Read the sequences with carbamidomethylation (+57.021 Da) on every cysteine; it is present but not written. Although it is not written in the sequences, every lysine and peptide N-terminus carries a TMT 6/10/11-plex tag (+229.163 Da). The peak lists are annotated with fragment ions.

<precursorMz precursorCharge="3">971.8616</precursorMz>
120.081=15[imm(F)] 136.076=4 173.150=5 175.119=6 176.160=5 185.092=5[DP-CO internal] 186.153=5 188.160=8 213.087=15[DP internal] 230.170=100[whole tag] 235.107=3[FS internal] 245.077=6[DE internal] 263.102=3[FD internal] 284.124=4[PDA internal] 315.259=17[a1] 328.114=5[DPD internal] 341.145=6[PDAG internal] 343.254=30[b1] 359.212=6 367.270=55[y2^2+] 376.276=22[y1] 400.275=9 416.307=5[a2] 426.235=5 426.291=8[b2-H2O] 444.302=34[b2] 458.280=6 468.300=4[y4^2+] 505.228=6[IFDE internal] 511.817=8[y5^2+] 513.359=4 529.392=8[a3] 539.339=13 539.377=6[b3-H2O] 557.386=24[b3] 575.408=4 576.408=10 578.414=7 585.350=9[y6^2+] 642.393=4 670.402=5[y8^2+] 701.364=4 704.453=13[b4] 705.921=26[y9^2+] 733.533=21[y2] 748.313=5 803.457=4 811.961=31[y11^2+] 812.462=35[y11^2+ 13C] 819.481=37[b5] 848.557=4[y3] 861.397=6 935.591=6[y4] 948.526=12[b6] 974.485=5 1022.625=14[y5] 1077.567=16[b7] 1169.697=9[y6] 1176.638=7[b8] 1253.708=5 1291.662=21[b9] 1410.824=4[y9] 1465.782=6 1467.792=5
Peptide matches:
#1 LTIFDEEVDPDAGLFSSDKK, high
Mods: only the fixed ones
Formula: C123[13C]12H212N25[15N]3O42
Calculated monoisotopic mass: 2912.5628 Da
Bonds covered: 17 of 19
Precursor neutral mass: 2912.563 Da
Residues whose order the peaks leave open: P10-D11, G13-L14

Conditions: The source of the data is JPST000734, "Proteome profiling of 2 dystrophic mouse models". Sample from Mus musculus. Sample details: strain: C57BL/6 background; material: tibialis anterior muscle; health: mixed: healthy and Duchenne muscular dystrophy models; time: 80 weeks of age; multiplexed genotypes: wild type, mdx, mdx52 (3 mice each); fraction: IEF fraction 16. The digestion used trypsin. Precursors were fragmented using HCD; instrument: Q Exactive.